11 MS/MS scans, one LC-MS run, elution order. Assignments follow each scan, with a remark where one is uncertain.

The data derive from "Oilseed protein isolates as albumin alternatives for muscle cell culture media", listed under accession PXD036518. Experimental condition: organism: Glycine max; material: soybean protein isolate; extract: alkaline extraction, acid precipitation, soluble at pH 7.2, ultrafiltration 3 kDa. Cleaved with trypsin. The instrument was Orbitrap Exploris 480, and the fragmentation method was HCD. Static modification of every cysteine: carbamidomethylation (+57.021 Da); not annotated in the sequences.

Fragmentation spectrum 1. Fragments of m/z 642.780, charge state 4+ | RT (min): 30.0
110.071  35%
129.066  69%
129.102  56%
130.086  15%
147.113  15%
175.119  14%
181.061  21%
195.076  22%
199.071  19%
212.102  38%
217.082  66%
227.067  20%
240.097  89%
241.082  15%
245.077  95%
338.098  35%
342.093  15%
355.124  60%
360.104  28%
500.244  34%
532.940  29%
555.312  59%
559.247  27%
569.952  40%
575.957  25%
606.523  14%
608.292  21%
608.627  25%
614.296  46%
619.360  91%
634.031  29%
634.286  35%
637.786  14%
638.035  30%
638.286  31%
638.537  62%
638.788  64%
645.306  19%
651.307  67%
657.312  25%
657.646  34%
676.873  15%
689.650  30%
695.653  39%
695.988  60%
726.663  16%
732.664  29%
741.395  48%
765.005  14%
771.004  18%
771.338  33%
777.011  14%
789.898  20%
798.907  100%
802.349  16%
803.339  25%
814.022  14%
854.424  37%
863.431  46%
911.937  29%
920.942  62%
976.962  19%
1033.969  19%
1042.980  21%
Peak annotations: 147.113 y1 +K | 555.312 y10^2 | 619.360 y11^2 +K | 676.873 y12^2 +D | 741.395 y13^2 +E | 798.907 y14^2 +D | 532.940 y14^3 | 863.431 y15^2 +E | 575.957 y15^3 | 920.942 y16^2 +D | 614.296 y16^3 | 657.312 y17^3 +E | 1042.980 y18^2 +D | 695.653 y18^3 | 771.004 y20^3 +D(-h2o)E | 355.124 b3 +EQD(-h2o) | 129.102 y1-H2O | 130.086 y1-NH3 | 789.898 y14-H2O^2 | 854.424 y15-H2O^2 | 911.937 y16-H2O^2 | 1033.969 y18-H2O^2 | 240.097 b2-H2O | 241.082 b2-NH3 | 338.098 b3-NH3 | 199.071 int. D(-h2o)E-CO | 217.082 int. ED-CO | 227.067 int. D(-h2o)E | 245.077 int. ED | 342.093 int. D(-h2o)ED | 360.104 int. DED | 657.646 y17^3 M+1 | 695.988 y18^3 M+1 | 771.338 y20^3 M+1
First choice: EQD(-h2o)EDEDEDEDKPRPSRPSQGK
Reliability: 15%
Not ruled out: EQDED(-h2o)EDEDEDKPRPSRPSQGK, 15%; EQDEDE(-h2o)DEDEDKPRPSRPSQGK, 15%; EQDE(-h2o)DEDEDEDKPRPSRPSQGK, 10%; anything else, 45%
The fragments leave the site open.

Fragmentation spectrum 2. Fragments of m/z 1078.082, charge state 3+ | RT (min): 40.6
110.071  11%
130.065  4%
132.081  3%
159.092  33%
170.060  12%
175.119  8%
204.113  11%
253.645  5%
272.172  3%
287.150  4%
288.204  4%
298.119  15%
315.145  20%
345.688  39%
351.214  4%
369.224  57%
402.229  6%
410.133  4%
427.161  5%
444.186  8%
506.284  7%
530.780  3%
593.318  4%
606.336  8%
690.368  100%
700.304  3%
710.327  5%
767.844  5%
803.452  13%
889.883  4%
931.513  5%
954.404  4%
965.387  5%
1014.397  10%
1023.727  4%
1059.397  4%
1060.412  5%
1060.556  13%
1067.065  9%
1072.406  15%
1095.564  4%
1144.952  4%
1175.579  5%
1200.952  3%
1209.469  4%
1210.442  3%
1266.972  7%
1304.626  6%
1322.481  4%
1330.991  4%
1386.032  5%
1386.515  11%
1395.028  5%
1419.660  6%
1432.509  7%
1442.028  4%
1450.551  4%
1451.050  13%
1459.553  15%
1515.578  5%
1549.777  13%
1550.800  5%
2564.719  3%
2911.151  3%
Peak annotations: none made
First choice: unassigned

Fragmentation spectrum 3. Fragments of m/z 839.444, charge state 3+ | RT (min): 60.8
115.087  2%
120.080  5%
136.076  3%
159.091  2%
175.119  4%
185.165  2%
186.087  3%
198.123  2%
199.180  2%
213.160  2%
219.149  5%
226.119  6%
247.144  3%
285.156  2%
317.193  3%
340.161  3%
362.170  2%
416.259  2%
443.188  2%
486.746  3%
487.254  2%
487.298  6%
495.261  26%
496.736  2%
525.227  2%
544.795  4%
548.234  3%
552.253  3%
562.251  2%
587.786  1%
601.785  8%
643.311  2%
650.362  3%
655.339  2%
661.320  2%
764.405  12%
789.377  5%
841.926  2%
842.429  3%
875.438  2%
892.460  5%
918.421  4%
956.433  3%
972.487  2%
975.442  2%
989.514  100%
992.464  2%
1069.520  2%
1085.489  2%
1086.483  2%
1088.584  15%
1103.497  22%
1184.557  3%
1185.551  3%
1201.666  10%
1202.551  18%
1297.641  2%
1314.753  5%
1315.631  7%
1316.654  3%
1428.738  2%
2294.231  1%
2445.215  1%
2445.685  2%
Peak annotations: none made
First choice: no reliable match

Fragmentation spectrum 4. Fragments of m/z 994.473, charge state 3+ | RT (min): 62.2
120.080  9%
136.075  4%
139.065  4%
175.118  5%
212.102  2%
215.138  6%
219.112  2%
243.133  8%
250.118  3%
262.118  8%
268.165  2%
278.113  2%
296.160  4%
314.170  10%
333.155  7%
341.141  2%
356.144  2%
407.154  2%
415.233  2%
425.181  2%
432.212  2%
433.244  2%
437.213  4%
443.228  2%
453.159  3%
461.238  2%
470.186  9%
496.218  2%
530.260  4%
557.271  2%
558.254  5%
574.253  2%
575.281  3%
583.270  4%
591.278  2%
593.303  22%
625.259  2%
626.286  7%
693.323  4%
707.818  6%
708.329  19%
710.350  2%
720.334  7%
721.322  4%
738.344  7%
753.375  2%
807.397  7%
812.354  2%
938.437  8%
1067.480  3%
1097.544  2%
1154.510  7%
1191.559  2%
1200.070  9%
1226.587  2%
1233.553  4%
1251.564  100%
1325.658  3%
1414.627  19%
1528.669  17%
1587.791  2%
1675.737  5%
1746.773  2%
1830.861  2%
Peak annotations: 753.375 y6 | 1097.544 y10 | 1226.587 y11 +E | 1325.658 y12 +V | 1587.791 y14 +YV | 1830.861 y17 +GAD | 1200.070 y22^2 | 212.102 b2 +NP | 341.141 b3 +E | 470.186 b4 +E | 583.270 b5 +I | 1191.559 y22-NH3^2 | 453.159 b4-NH3 | 120.080 imm. F | 136.075 imm. Y
First choice: NPEEIPWGEVGADYVVESTGVFTDKDK
Reliability: 70%
Not ruled out: NPEEIPWAEAGAEYVVESTGVFTDKDK, 20%
The evidence is split between these peptides.

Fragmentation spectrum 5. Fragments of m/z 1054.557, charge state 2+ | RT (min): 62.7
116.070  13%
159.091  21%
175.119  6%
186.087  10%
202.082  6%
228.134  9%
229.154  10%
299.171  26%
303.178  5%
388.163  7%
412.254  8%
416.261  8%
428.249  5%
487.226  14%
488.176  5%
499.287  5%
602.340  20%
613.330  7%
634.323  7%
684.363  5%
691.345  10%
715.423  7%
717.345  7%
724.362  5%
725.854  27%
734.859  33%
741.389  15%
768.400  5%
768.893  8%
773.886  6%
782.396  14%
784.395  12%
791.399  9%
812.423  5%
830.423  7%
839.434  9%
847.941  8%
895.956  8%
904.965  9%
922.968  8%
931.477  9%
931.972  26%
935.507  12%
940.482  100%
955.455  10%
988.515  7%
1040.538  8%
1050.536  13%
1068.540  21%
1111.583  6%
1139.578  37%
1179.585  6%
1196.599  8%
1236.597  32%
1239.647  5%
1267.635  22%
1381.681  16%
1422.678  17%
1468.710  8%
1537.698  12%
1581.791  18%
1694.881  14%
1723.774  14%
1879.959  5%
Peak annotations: 116.070 y1 +P | 229.154 y2 +L | 487.226 b4 | 784.395 b7 +PSI | 955.455 b9 +GN | 1068.540 b10 +L | 1139.578 b11 +A | 1196.599 b12 +G | 1267.635 b13 +A | 634.323 b13^2 | 1381.681 b14 +N | 691.345 b14^2 | 1468.710 b15 +S | 734.859 b15^2 | 1581.791 b16 +L | 791.399 b16^2 | 1694.881 b17 +L | 847.941 b17^2 | 904.965 b18^2 +N | 1879.959 b19 +A | 940.482 b19^2 | 1050.536 b10-H2O | 725.854 b15-H2O^2 | 782.396 b16-H2O^2 | 839.434 b17-NH3^2 | 895.956 b18-H2O^2 | 931.477 b19-H2O^2 | 931.972 b19-NH3^2 | 988.515 b20-NH3^2 | 1111.583 a11 | 1239.647 a13 | 186.087 int. AN | 202.082 int. NS | 228.134 int. NL | 299.171 int. NLA | 412.254 int. LLNA | 428.249 int. NSLL
First choice: TNDRPSIGNLAGANSLLNALP
Reliability: 99%
Not ruled out: none in contention
Cleavages seen: 14 of 20

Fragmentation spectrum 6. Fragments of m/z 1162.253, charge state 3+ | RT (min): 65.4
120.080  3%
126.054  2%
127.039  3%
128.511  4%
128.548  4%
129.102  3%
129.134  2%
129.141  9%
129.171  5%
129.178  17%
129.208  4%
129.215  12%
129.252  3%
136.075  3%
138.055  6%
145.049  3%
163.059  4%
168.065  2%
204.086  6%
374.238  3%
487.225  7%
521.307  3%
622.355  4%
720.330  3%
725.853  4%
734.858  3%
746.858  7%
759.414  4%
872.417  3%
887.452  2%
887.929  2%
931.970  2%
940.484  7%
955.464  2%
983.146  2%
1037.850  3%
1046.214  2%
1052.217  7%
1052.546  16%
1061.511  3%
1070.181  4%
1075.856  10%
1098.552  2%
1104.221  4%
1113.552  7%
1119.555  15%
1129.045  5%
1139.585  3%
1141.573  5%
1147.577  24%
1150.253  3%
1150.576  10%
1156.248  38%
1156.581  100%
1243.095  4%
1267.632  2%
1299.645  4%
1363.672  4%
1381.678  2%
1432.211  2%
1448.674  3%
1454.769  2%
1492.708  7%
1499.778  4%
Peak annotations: 374.238 y3 +NLK | 521.307 y4 +F | 622.355 y5 +T | 759.414 y6 +H | 1492.708 y12 | 746.858 y12^2 | 1052.546 y18^2 | 1499.778 y28^2 | 1052.217 y29^3 +R | 487.225 b4 | 955.464 b9 | 1139.585 b11 +LA | 1267.632 b13 +GA | 1381.678 b14 +N | 734.858 b15^2 +S | 940.484 b19^2 | 1129.045 b22^2 +LPE(ca) | 1243.095 b24^2 +EV | 1299.645 b25^2 +I | 1363.672 b26^2 +Q | 1432.211 b27^2 +H | 129.102 y1-H2O | 725.853 b15-H2O^2 | 931.970 b19-NH3^2 | 1156.248 precursor-H2O^3 | 1156.581 precursor-NH3^3 | 120.080 imm. F
First choice: TNDRPSIGNLAGANSLLNALPEEVIQHTFNLK + a calcium ion in place of two protons (+37.947 Da) (site open)
Reliability: 40%
Not ruled out: anything else, 60%

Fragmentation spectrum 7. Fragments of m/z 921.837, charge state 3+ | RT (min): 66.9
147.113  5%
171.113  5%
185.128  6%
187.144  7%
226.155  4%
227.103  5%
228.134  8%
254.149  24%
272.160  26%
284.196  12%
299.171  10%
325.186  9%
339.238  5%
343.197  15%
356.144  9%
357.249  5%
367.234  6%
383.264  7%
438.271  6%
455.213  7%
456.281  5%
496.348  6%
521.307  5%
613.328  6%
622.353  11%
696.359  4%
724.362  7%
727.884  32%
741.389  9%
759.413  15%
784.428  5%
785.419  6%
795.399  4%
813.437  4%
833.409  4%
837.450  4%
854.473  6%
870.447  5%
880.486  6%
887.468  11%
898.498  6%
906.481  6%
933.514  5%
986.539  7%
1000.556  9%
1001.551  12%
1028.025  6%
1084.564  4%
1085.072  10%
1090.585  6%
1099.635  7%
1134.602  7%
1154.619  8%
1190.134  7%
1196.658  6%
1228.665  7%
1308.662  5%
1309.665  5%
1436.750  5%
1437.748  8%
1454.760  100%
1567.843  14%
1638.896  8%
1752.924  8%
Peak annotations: 147.113 y1 +K | 521.307 y4 +FNL | 622.353 y5 +T | 759.413 y6 +H | 887.468 y7 +Q | 1000.556 y8 +I | 1099.635 y9 +V | 1228.665 y10 +E | 1454.760 y12 +PE | 727.884 y12^2 | 1567.843 y13 +L | 784.428 y13^2 | 1638.896 y14 +A | 1752.924 y15 +N | 933.514 y16^2 +L | 1090.585 y19^2 +NSL | 1154.619 y21^2 +GA | 1190.134 y22^2 +A | 171.113 b2 +IG | 272.160 b3 +T | 456.281 b5 +LA | 785.419 b9 | 898.498 b10 +L | 1196.658 b13 +LNA | 870.447 y7-NH3 | 1436.750 y12-H2O | 1437.748 y12-NH3 | 254.149 b3-H2O | 367.234 b4-H2O | 438.271 b5-H2O | 880.486 b10-H2O | 185.128 int. LA | 227.103 int. PE | 228.134 int. LN | 299.171 int. LNA | 343.197 int. GTLA | 356.144 int. PEE | 455.213 int. PEEV | 696.359 int. PEEVIQ
First choice: IGTLAGANSLLNALPEEVIQHTFNLK
Reliability: 99%
Not ruled out: none in contention
Cleavages seen: 19 of 25
Species: Glycine max

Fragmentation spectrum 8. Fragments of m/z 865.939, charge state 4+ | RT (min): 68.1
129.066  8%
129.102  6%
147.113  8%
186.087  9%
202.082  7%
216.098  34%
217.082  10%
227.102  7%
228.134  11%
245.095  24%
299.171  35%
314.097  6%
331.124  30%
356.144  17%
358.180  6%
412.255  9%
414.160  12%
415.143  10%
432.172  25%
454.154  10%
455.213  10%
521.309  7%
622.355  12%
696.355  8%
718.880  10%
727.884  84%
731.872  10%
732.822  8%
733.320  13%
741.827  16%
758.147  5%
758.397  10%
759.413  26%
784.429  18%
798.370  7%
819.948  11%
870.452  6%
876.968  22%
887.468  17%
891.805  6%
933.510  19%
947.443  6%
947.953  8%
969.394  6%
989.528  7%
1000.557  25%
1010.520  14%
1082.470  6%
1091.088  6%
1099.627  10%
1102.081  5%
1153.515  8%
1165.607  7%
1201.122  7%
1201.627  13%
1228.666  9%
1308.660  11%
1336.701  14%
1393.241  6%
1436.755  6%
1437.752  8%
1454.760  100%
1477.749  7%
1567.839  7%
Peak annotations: none made
First choice: unassigned

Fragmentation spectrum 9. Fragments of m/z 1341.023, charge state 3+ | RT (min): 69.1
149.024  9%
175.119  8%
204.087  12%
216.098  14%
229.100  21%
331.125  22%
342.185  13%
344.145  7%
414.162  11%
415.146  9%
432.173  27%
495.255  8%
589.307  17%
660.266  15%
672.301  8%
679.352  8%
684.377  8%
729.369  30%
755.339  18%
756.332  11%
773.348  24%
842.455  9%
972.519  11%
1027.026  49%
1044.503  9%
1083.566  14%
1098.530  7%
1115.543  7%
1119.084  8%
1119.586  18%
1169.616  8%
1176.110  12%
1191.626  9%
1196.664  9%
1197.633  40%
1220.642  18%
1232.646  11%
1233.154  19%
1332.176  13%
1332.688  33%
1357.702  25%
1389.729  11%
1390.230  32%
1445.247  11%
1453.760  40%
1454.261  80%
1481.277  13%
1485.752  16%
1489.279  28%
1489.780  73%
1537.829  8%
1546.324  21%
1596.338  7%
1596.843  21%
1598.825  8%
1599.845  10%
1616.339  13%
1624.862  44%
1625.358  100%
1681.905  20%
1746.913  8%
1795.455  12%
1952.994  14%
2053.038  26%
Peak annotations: 175.119 y1 +R | 589.307 y5 | 972.519 y8 +NLK(fo) | 1119.586 y9 +F | 1220.642 y10 +T | 1357.702 y11 +H | 679.352 y11^2 | 1485.752 y12 +Q | 1598.825 y13 +I | 2053.038 y17 | 1027.026 y17^2 | 1083.566 y18^2 +L | 1119.084 y19^2 +A | 1176.110 y20^2 +N | 1232.646 y21^2 +L | 1389.729 y24^2 +NSL | 1453.760 y26^2 +GA | 1489.279 y27^2 +A | 1596.338 y29^2 +TL | 1624.862 y30^2 +G | 1746.913 y32^2 +MI | 1795.455 y33^2 +P | 216.098 b2 +TN | 331.125 b3 +D | 432.173 b4 +T | 660.266 b6 +PM | 773.348 b7 +I | 1044.503 b10 +GTL | 1115.543 b11 +A | 1445.247 y26-NH3^2 | 1616.339 y30-NH3^2 | 414.162 b4-H2O | 415.146 b4-NH3 | 755.339 b7-H2O | 756.332 b7-NH3 | 1098.530 b11-NH3 | 229.100 int. PM | 342.185 int. PMI | 1233.154 y21^2 M+1 | 1390.230 y24^2 M+1 | 1454.261 y26^2 M+1 | 1489.780 y27^2 M+1 | 1596.843 y29^2 M+1 | 1625.358 y30^2 M+1
First choice: TNDTPMIGTLAGANSLLNALPEEVIQHTFNLK(fo)SQQAR
Reliability: 40%
Not ruled out: anything else, 60%

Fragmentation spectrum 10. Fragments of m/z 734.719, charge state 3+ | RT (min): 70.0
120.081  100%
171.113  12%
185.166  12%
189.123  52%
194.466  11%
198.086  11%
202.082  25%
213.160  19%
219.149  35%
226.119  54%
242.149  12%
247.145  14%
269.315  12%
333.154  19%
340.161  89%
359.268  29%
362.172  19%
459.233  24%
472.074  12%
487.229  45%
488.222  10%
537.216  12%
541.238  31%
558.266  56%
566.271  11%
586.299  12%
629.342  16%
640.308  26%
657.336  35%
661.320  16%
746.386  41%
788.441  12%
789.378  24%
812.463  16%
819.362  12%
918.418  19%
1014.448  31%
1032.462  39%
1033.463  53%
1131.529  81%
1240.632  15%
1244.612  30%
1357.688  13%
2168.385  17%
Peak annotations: 189.123 y2 +VA | 746.386 y7 | 247.145 b2 +VF | 362.172 b3 +D | 661.320 b6 +GEL | 789.378 b7 +Q | 918.418 b8 +E | 1032.462 b10 +GG | 1131.529 b11 +V | 1244.612 b12 +L | 1357.688 b13 +I | 171.113 y2-H2O | 242.149 y3-H2O | 1014.448 b10-H2O | 219.149 a2 | 185.166 int. VL-CO | 213.160 int. VL | 226.119 int. PQ | 333.154 int. NFA | 340.161 int. PQN | 487.229 int. PQNF | 558.266 int. PQNFA | 657.336 int. PQNFAV | 120.081 imm. F
First choice: VFDGELQEGGVLIVPQNFAVA
Reliability: 99%
Not ruled out: none in contention
Cleavages seen: 11 of 20
Species: Glycine max

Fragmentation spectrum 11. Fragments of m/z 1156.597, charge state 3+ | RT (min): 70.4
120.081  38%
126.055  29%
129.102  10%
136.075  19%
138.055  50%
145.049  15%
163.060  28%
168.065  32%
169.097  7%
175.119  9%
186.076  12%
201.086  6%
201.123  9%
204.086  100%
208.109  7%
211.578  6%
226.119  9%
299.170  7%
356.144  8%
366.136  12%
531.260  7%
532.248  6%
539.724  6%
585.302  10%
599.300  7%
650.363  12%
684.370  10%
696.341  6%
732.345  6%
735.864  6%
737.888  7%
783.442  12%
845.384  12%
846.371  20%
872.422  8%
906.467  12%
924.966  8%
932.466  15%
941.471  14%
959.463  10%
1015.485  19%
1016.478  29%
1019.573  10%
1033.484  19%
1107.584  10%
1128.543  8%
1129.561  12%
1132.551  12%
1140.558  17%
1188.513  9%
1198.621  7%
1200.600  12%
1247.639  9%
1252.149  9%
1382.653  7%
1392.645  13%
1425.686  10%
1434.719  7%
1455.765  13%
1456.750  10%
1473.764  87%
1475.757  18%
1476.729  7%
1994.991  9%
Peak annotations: 175.119 y1 +R | 650.363 y5 | 906.467 y7 +QQ | 1019.573 y8 +I | 1473.764 y12 | 1140.558 b11 | 599.300 b12^2 +G | 1382.653 b14 +AN | 941.471 b19^2 | 1994.991 b20 +L | 1455.765 y12-H2O | 1456.750 y12-NH3 | 932.466 b19-H2O^2 | 356.144 int. PEE | 120.081 imm. F
First choice: TNDRPSIGN(deam)LAGANSLLN(deam)ALPEEVIQQTFNLR
Reliability: 40%
Not ruled out: TN(deam)DRPSIGNLAGANSLLN(deam)ALPEEVIQQTFNLR, 30%; TNDRPSIGN(deam)LAGAN(deam)SLLNALPEEVIQQTFNLR, 5%; TN(deam)DRPSIGNLAGAN(deam)SLLNALPEEVIQQTFNLR, 5%; anything else, 20%
The fragments leave the site open.
Species: Glycine max